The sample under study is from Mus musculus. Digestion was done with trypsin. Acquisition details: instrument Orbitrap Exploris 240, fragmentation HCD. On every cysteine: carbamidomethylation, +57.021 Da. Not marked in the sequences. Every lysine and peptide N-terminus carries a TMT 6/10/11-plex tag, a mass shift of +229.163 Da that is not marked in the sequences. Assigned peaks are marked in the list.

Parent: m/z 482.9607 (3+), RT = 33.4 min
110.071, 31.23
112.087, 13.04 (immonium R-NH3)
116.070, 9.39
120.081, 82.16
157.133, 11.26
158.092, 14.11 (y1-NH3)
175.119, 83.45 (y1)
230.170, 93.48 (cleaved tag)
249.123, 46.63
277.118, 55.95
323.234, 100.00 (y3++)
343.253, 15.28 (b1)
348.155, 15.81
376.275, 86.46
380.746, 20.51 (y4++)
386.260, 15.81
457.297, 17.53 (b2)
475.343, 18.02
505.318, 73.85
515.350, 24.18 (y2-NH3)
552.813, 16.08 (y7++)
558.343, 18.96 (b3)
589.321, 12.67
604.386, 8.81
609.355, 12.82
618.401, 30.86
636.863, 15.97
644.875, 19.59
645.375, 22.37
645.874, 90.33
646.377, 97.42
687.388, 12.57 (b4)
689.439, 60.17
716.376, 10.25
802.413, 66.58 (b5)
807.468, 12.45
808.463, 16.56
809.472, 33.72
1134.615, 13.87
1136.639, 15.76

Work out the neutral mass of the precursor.
1445.860 Da, i.e. (m/z − 1.00728) × 3.

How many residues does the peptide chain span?
A total of 8 residues.

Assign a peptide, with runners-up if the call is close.
LNTEDIKR
Probability: 0.99

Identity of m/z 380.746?
m/z 380.746 is identified as y4++, representing the last 4 residues (DIKR), charge 2+.

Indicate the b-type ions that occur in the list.
b1, b2, b3, b4 and b5.